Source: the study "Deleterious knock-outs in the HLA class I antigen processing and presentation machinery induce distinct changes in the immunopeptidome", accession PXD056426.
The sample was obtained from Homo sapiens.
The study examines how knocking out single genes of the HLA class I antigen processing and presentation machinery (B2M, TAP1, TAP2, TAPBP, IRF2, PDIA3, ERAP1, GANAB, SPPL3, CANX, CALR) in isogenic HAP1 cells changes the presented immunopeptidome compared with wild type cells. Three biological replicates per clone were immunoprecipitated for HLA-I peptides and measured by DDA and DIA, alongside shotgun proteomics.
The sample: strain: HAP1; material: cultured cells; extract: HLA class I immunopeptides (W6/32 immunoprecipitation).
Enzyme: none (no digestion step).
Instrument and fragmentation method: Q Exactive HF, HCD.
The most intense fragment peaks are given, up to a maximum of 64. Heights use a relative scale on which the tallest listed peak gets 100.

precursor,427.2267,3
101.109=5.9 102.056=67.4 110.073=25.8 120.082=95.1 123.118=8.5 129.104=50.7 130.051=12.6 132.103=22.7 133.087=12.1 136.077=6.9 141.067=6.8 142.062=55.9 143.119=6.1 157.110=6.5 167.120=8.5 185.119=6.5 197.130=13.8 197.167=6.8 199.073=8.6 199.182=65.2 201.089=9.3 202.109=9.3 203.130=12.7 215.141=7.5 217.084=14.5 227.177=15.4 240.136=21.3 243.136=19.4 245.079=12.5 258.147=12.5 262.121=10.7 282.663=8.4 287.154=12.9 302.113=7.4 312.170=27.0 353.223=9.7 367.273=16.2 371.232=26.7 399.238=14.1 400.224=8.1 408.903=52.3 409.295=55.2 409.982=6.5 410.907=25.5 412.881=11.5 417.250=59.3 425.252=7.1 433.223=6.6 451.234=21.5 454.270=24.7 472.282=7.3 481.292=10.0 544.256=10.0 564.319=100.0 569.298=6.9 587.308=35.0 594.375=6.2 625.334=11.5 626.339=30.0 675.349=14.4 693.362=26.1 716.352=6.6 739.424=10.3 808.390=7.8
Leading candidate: KELTDEFREL (secure, 99%)
Modified residues: none
Chemical formula: C56H90N14O20
Calculated monoisotopic mass: 1278.6456 Da
Backbone bonds with an ion: 7 of 9
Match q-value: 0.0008
Species: Homo sapiens
Observed mass: 1278.658 Da
Residues whose order the peaks leave open: K1-E2, R8-E9
Peaks accounted for:
101.109=5.9[a1] 102.056=67.4[Imm-E] 110.073=25.8[?] 120.082=95.1[Imm-F] 123.118=8.5[?] 129.104=50.7[?] 130.051=12.6[?] 132.103=22.7[y1] 133.087=12.1[?] 136.077=6.9[?] 141.067=6.8[?] 142.062=55.9[?] 143.119=6.1[?] 157.110=6.5[?] 167.120=8.5[?] 185.119=6.5[?] 197.130=13.8[int. LT-18] 197.167=6.8[?] 199.073=8.6[int. TD-18] 199.182=65.2[?] 201.089=9.3[?] 202.109=9.3[?] 203.130=12.7[?] 215.141=7.5[int. LT] 217.084=14.5[int. TD] 227.177=15.4[?] 240.136=21.3[b2-18] 243.136=19.4[y2-18] 245.079=12.5[int. DE] 258.147=12.5[b2] 262.121=10.7[?] 282.663=8.4[y4^2] 287.154=12.9[?] 302.113=7.4[?] 312.170=27.0[?] 353.223=9.7[b3-18] 367.273=16.2[?] 371.232=26.7[b3] 399.238=14.1[y3-18] 400.224=8.1[y3-17] 408.903=52.3[?] 409.295=55.2[?] 409.982=6.5[?] 410.907=25.5[?] 412.881=11.5[?] 417.250=59.3[y3] 425.252=7.1[?] 433.223=6.6[int. EFR] 451.234=21.5[?] 454.270=24.7[b4-18] 472.282=7.3[b4] 481.292=10.0[?] 544.256=10.0[?] 564.319=100.0[y4] 569.298=6.9[b5-18] 587.308=35.0[b5] 594.375=6.2[?] 625.334=11.5[?] 626.339=30.0[?] 675.349=14.4[y5-18] 693.362=26.1[y5] 716.352=6.6[b6] 739.424=10.3[?] 808.390=7.8[y6]